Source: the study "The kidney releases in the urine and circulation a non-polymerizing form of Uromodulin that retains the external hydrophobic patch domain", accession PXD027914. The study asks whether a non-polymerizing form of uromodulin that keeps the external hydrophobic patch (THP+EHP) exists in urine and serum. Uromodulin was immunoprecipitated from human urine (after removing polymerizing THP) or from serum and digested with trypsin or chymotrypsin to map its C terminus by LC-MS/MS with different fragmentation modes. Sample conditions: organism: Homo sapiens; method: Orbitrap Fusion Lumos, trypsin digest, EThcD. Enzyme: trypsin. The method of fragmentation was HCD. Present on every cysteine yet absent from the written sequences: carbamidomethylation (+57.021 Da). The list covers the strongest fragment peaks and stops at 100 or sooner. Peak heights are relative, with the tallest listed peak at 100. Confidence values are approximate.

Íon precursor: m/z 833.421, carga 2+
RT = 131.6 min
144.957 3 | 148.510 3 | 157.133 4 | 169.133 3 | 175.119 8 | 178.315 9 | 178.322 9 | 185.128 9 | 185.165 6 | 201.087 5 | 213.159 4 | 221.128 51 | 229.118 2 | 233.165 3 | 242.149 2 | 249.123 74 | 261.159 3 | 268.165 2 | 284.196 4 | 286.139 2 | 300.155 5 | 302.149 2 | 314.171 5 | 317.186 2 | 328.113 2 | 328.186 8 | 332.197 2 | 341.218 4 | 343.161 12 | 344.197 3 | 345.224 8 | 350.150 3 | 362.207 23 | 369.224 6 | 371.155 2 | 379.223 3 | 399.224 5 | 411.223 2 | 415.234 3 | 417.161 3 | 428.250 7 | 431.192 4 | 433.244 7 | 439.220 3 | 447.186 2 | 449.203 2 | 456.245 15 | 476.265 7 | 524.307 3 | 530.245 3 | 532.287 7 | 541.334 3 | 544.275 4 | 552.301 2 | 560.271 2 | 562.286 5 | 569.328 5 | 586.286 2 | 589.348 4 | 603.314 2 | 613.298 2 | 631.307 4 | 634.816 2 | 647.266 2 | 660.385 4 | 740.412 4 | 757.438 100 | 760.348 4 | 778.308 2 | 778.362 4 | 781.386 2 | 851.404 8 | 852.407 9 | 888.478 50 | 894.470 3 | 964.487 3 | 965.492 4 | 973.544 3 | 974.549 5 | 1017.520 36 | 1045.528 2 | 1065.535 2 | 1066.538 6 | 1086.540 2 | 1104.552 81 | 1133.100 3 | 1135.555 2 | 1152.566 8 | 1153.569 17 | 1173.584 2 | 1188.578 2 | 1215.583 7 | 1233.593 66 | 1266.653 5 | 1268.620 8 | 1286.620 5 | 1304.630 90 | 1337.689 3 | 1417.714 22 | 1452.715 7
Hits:
1. TFIAESEMPALMGLR: very strong, 99%
Modified residues: none
Calculated mass: 1664.8266 Da
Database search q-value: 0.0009
Precursor neutral mass: 1664.827 Da
Fragment matches: 175.12 is y1, 345.22 is y3, 476.27 is y4, 589.35 is y5, 660.39 is y6, 757.44 is y7, 379.22 is y7^2+, 888.48 is y8, 1017.52 is y9, 1104.55 is y10, 1233.59 is y11, 1304.63 is y12, 1417.71 is y13, 249.12 is b2, 362.21 is b3, 433.24 is b4, 562.29 is b5, 778.36 is b7, 740.41 is y7-17, 1086.54 is y10-18, 1215.58 is y11-18, 1286.62 is y12-18, 344.20 is b3-18, 415.23 is b4-18, 544.28 is b5-18, 631.31 is b6-18, 760.35 is b7-18, 221.13 is a2, 157.13 is internal IA-28, 185.13 is internal IA, 201.09 is internal AE, 233.17 is internal FI-28, 261.16 is internal FI, 314.17 is internal IAE, 332.20 is internal FIA, 417.16 is internal AESE